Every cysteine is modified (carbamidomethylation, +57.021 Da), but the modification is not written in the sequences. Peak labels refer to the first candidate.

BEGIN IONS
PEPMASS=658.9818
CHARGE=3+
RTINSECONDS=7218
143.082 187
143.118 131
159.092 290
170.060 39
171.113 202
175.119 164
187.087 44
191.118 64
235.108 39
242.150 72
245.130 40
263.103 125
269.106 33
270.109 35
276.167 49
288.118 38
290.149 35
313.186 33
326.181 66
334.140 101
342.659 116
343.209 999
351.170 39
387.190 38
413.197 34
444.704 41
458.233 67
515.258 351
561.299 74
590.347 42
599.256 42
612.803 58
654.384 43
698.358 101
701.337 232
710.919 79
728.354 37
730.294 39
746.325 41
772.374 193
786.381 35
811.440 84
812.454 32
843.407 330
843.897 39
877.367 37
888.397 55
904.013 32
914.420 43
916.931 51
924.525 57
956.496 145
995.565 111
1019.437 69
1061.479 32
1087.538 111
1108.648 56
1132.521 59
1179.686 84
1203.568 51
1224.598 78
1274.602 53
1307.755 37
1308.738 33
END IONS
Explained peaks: 175.119 y1 | 343.209 y3 | 458.233 y4 | 515.258 y5 | 701.337 y6 | 351.170 y6²⁺ | 772.374 y7 | 843.407 y8 | 956.496 y9 | 1087.538 y10 | 1224.598 y11 | 612.803 y11²⁺ | 916.931 y16²⁺ | 143.082 b2 | 290.149 b3 | 888.397 b8 | 444.704 b8²⁺ | 1019.437 b9 | 1132.521 b10 | 1203.568 b11 | 1274.602 b12 | 326.181 y3-NH3 | 342.659 y6-NH3²⁺ | 235.108 int FD-CO | 245.130 int ML | 263.103 int FD | 269.106 int HM | 270.109 int GDP | 334.140 int AFD | 413.197 int FQH | 159.092 W immonium
Interpretation: AAFDAFQHMLAAWGDPAR
Confidence in the match: 99%
Not ruled out: none close
Molecular formula: C90H127N25O24S; Calculated monoisotopic mass: 1973.9207 Da; Precursor mass error: +1.5 ppm; Explained intensity: 69%; Backbone bonds with an ion: 12 of 17; Species: Paracoccus denitrificans
Another precursor seems to contribute: VAATDVLQAIALLHGVETR (3+), giving 171.113 b2 | 242.150 b3 | 276.167 y2 | 561.299 y5 | 698.358 y6 | 811.440 y7 | 924.525 y8 | 995.565 y9 | 1108.648 y10 | 1179.686 y11

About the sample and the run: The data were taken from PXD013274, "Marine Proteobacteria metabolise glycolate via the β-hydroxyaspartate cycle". Species: Paracoccus denitrificans PD1222. Digestion of the proteins employed trypsin. Instrument used: Q Exactive.